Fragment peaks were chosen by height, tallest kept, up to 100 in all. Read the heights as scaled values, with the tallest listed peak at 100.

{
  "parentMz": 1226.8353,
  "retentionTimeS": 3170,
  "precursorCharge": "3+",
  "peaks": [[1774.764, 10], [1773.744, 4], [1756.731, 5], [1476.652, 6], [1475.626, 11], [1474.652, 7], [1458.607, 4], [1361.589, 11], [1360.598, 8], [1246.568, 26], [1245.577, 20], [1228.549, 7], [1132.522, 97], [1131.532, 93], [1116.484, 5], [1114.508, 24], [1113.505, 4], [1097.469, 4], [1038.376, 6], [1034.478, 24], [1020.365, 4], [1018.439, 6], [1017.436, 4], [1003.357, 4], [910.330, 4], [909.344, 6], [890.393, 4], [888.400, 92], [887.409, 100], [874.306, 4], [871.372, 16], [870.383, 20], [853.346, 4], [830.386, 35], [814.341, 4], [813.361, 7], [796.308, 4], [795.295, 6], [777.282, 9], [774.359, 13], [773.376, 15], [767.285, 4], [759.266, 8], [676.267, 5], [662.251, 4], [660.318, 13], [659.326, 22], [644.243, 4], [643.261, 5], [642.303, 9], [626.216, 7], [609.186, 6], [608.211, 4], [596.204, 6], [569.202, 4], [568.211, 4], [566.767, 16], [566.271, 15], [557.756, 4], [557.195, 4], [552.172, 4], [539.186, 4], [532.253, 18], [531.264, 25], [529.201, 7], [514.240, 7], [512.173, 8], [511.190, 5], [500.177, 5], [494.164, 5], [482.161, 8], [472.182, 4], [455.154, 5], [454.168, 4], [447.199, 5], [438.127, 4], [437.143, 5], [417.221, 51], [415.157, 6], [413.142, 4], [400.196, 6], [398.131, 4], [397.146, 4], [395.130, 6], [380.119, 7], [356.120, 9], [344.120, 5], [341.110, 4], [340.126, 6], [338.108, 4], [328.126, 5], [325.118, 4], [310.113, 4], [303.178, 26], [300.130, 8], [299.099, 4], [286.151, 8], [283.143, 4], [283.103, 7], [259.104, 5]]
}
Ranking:
- N(deam)GGGSGSGGYNEGNSGGGQYFGGGQNDNPFGGNQNNQR | 0.85
- something unlisted | 0.15
Monoisotopic mass: 3677.4772 Da; Precursor mass error: +1.9 ppm; Matched intensity: 54%; Protein match: Single-stranded DNA-binding protein A (ssbA, P37455); Protein positions: 107-144; Neutral mass: 3677.484 Da; Residues whose order the peaks leave open: N1-Y10, G13-Q25, Q37-R38
Labelled peaks: y(8) 887.409; y(10) 1131.532; y(3) 417.221; y(7) 830.386; y(2) 303.178; y(4) 531.264; y(10)-NH3 1114.508; y(9) 1034.478; y(5) 659.326; y(8)-NH3 870.383; y(11) 1245.577; y(10)++ iso1 566.767; y(6) 773.376; y(10)++ 566.271; b(10)-H2O 777.282; b(5)-H2O 356.120; y(5)-NH3 642.303; y(12) 1360.598; internal GQN 300.130; y(2)-NH3 286.151; y(11)-NH3 1228.549; y(13) 1474.652; y(7)-NH3 813.361; y(4)-NH3 514.240; b(10) 795.295; b(12) 1038.376; internal NEGN 415.157; y(3)-NH3 400.196; b(11) 909.344; b(7)-H2O 500.177; y(17)-NH3 1756.731; internal NDN 344.120; internal GNS 259.104; b(12)-H2O 1020.365; internal QNDN 472.182; b(8)-H2O 557.195; b(6)-H2O 413.142; y(20)-H2O++ 1097.469; y(10)-NH3++ 557.756

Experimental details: Sampled organism(s): Bacillus subtilis. Sample conditions: extract: phosphopeptide enrichment. The protease used was trypsin. Source instrument: TripleTOF 5600.